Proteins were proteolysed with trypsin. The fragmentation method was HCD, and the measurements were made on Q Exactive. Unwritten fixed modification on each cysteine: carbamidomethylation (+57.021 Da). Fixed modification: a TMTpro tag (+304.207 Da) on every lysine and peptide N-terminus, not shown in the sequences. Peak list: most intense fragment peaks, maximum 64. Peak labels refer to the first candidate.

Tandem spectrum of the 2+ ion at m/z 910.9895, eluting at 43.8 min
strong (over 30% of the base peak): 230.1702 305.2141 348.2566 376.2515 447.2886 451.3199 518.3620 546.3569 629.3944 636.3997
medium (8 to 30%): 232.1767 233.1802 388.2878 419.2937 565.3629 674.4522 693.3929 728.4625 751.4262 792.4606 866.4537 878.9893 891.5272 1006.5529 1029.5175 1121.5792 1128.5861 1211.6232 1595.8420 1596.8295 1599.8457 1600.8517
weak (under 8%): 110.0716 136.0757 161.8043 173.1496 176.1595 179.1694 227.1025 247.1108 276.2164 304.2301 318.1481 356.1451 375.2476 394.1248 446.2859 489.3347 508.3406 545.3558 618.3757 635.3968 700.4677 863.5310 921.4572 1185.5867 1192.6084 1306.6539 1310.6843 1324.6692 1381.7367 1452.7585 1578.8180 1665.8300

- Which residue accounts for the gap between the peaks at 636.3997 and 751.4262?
  Delta = 115.0265; match: aspartate (D) (residue mass 115.0269).

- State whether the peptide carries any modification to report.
  Yes, namely oxidation on M4.

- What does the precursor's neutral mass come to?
  In daltons, 1819.964, from (m/z − 1.00728) × 2.

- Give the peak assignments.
  y1 = 451.3199, y2 = 565.3629, y3 = 636.3997, y4 = 751.4262, y5 = 866.4537, y6 = 1029.5175, y7 = 1128.5861, b1 = 376.2515, b2 = 447.2886, b3 = 546.3569, b4 = 693.3929, b5 = 792.4606, b8 = 1185.5867, y8-CH4SO = 1211.6232, y9-CH4SO = 1310.6843, y10-CH4SO = 1381.7367, b4-CH4SO = 629.3944, b5-CH4SO = 728.4625, b6-CH4SO = 891.5272, b7-CH4SO = 1006.5529, b8-CH4SO = 1121.5792, b10-CH4SO = 1306.6539, a1 = 348.2566, a2 = 419.2937, a3 = 518.3620, precursor-CH4SO(2+) = 878.9893, int VM(ox) = 247.1108, int AVM(ox) = 318.1481, int YDD = 394.1248, imm Y = 136.0757, tag ion = 305.2141

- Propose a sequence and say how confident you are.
  AAVM(ox)VYDDANK (99%)